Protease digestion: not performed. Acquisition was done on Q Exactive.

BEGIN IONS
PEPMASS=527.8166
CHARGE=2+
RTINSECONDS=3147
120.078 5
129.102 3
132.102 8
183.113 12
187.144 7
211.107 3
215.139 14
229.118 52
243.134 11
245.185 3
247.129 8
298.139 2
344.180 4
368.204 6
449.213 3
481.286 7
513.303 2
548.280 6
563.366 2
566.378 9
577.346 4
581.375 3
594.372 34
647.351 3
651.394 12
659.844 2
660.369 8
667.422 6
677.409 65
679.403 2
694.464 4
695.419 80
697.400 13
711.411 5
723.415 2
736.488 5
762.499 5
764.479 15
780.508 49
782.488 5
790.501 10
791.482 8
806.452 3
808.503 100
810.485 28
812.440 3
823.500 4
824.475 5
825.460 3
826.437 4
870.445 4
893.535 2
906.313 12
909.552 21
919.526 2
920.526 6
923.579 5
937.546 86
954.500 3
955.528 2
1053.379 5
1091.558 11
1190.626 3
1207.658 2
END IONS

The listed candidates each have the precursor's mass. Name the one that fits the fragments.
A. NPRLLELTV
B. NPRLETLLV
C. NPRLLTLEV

Candidate C: NPRLLTLEV.

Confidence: almost certain
Peak annotations:
  187.144 internal LT-CO
  215.139 internal LT
  229.118 y2-H2O+
  243.134 internal LE
  247.129 y2+
  344.180 internal TLE
  368.204 b3+
  481.286 b4+
  566.378 a5+
  577.346 b5-NH3+
  581.375 internal PRLLT
  594.372 b5+
  667.422 a6+
  677.409 b6-H2O+
  694.464 internal PRLLTL
  695.419 b6+
  780.508 a7+
  791.482 b7-NH3+
  808.503 b7+
  909.552 a8+
  920.526 b8-NH3+
  937.546 b8+